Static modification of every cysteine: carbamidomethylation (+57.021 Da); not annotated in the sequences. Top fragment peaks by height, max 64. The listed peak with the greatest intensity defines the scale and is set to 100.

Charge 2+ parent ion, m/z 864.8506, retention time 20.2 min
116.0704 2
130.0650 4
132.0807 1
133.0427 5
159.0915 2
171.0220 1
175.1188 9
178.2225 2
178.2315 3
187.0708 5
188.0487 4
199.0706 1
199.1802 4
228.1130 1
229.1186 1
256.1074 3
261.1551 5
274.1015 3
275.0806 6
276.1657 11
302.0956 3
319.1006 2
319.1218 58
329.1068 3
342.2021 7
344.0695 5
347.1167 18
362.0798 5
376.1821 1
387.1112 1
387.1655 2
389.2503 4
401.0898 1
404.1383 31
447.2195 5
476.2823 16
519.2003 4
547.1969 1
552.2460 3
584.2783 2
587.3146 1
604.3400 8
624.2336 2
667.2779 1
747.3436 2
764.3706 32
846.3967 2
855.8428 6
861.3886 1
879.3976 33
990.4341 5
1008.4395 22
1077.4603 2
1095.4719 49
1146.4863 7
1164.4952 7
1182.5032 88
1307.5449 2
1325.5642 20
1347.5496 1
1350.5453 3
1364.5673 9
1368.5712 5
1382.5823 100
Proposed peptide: CWGE[+14.0157]SSEDCQSLTR
Confidence: highly likely, 90%
Chemical formula: C68H105N21O28S2
Explained intensity: 84%
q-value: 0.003
Protein match: Receptor tyrosine-protein kinase erbB-2 (ERBB2, P04626)
Position in protein: 204-217
Protein's organism: Homo sapiens
Residues whose order the peaks leave open: C1-W2
Annotation:
116.0704 2 n/a
130.0650 4 n/a
132.0807 1 n/a
133.0427 5 a(1)
159.0915 2 W immonium
171.0220 1 n/a
175.1188 9 y(1)
178.2225 2 n/a
178.2315 3 n/a
187.0708 5 n/a
188.0487 4 n/a
199.0706 1 n/a
199.1802 4 n/a
228.1130 1 n/a
229.1186 1 n/a
256.1074 3 n/a
261.1551 5 n/a
274.1015 3 n/a
275.0806 6 n/a
276.1657 11 y(2)
302.0956 3 n/a
319.1006 2 n/a
319.1218 58 a(2)
329.1068 3 b(2)-18
342.2021 7 n/a
344.0695 5 n/a
347.1167 18 b(2)
362.0798 5 n/a
376.1821 1 n/a
387.1112 1 n/a
387.1655 2 internal WGE[+14.0157]
389.2503 4 y(3)
401.0898 1 n/a
404.1383 31 b(3)
447.2195 5 n/a
476.2823 16 y(4)
519.2003 4 a(4)
547.1969 1 b(4)
552.2460 3 n/a
584.2783 2 n/a
587.3146 1 y(5)-17
604.3400 8 y(5)
624.2336 2 n/a
667.2779 1 n/a
747.3436 2 y(6)-17
764.3706 32 y(6)
846.3967 2 n/a
855.8428 6 p-18^2+
861.3886 1 y(7)-18
879.3976 33 y(7)
990.4341 5 y(8)-18
1008.4395 22 y(8)
1077.4603 2 y(9)-18
1095.4719 49 y(9)
1146.4863 7 n/a
1164.4952 7 y(10)-18
1182.5032 88 y(10)
1307.5449 2 y(11)-18
1325.5642 20 y(11)
1347.5496 1 n/a
1350.5453 3 n/a
1364.5673 9 y(12)-18
1368.5712 5 n/a
1382.5823 100 y(12)

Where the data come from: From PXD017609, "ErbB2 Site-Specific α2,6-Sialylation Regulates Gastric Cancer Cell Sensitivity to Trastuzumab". In terms of species, the sample is from Homo sapiens. Conditions of this sample: material: ErbB2 immunoprecipitate, gel band. Enzyme: trypsin. Fragmentation by HCD; spectra measured on Orbitrap Fusion.